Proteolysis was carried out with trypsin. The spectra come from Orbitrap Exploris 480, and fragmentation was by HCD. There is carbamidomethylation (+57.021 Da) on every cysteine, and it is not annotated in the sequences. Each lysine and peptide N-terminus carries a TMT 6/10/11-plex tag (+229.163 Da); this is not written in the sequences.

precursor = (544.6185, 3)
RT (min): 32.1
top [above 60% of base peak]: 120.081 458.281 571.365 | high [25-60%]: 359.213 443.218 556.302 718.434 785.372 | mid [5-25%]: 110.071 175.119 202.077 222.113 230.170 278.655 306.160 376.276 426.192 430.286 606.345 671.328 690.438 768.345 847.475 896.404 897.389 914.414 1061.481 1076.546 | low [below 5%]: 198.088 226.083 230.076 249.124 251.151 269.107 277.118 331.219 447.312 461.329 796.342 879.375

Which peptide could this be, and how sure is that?
  EVLFENDLHMR 99%

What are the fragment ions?
y1 175.119, y2 306.160, y3 443.218, y3(2+) 222.113, y4 556.302, y4(2+) 278.655, y5 671.328, y6 785.372, y7 914.414, y8 1061.481, b1 359.213, b2 458.281, b3 571.365, b4 718.434, b5 847.475, b7 1076.546, y3-NH3 426.192, y6-NH3 768.345, y7-H2O 896.404, y7-NH3 897.389, a1 331.219, a2 430.286, a4 690.438, internal ND 230.076, internal FE-CO 249.124, internal LH 251.151, internal HM 269.107, internal FE 277.118, imm H 110.071, imm F 120.081, tag ion 230.170

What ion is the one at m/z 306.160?
That's y2 at m/z 306.160, in other words the last 2 residues (MR), charge 1+.

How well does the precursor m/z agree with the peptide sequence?
Taking 544.6186 as the calculated m/z, the error equals -0.2 ppm.